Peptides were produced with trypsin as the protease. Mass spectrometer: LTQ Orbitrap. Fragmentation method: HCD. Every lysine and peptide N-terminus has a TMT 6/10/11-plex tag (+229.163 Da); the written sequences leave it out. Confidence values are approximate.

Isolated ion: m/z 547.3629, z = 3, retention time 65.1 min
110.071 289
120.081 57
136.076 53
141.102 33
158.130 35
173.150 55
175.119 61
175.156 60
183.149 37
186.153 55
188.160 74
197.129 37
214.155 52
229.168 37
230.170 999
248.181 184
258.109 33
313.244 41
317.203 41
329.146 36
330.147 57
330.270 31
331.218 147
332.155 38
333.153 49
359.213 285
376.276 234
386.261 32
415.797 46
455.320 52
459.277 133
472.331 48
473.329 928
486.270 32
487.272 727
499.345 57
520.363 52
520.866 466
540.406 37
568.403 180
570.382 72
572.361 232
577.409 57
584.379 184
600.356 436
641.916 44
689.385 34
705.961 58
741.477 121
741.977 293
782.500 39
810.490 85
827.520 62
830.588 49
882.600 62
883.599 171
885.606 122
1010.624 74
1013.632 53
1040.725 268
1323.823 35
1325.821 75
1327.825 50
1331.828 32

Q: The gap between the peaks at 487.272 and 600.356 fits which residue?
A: Between the peaks lies a gap of 113.084, matching leucine or isoleucine (L/I), for which the residue mass is 113.084.

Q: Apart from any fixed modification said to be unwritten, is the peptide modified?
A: No, there is none to report.

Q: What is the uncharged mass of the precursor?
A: Neutral mass: 1639.067 Da; formula: (m/z − 1.00728) × 3.

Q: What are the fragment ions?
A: 376.276 is y1, 473.329 is y2, 830.588 is y3, 415.797 is y3++, 1040.725 is y5, 520.866 is y5++, 577.409 is y6++, 359.213 is b1, 487.272 is b2, 600.356 is b3, 810.490 is b5, 584.379 is b6++, 455.320 is y2-H2O, 331.218 is a1, 459.277 is a2, 572.361 is a3, 782.500 is a5, 568.403 is int. PLK, 230.170 is whole tag

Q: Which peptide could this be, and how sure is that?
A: EQIPLKPK - confident

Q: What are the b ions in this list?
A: b1, b2, b3, b5 and b6.